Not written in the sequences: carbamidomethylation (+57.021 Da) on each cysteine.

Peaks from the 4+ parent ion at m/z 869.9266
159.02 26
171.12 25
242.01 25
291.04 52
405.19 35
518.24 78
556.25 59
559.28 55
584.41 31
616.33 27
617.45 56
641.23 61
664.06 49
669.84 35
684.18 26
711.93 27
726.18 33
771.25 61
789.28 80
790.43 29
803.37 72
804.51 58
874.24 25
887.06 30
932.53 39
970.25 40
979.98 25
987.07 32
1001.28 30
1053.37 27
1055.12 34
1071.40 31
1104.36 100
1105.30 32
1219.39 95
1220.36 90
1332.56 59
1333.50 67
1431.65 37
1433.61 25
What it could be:
* LGAFGLTEPNAGTDAAGQTTTAVLDGDEWVLNGSK, 0.90
Mods: none
Elemental formula: C150H234N40O55
Mass error: +0.9 ppm
Matched intensity: 62%
Backbone bonds with an ion: 16 of 34
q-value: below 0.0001
Source protein: Acyl-CoA dehydrogenase, C-terminal domain protein (HMPREF0389_00744, D6GPX1)
Location: 120-154
Organism: Filifactor alocis
Measured neutral mass: 3475.677 Da
Order not shown by the fragments: L1-G2, F4-L6, T7-E8, P9-A11, G12-T19, T20-A22, G26-D27, G33-K35
Annotation: [(1104.36, "y(10)"), (1219.39, "y(11)"), (1220.36, "y(11) M+1"), (789.28, "b(8)"), (518.24, "y(5)"), (803.37, "y(7)"), (771.25, "b(8)-H2O"), (1332.56, "y(12)"), (617.45, "y(6)"), (559.28, "b(6)"), (291.04, "y(3)"), (932.53, "y(8)"), (1431.65, "y(13)"), (405.19, "y(4)"), (1105.30, "y(10) M+1"), (1071.40, "b(11)"), (887.06, "b(19)++"), (790.43, "b(8) M+1"), (1053.37, "b(11)-H2O"), (159.02, "imm(W)"), (171.12, "b(2)"), (242.01, "b(3)")]

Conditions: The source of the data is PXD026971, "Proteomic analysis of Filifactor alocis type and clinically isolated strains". The origin of the sample is Filifactor alocis. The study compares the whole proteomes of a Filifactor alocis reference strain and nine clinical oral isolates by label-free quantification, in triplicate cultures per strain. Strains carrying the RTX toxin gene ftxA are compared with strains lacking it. Conditions of this sample: material: cells; medium: fastidious anaerobe agar; time: 3 days; extract: tryptic digest (PreOmics iST). The digest was prepared with trypsin. Instrument and fragmentation method: Orbitrap Fusion, HCD. Fragment tolerance: 0.5 m/z.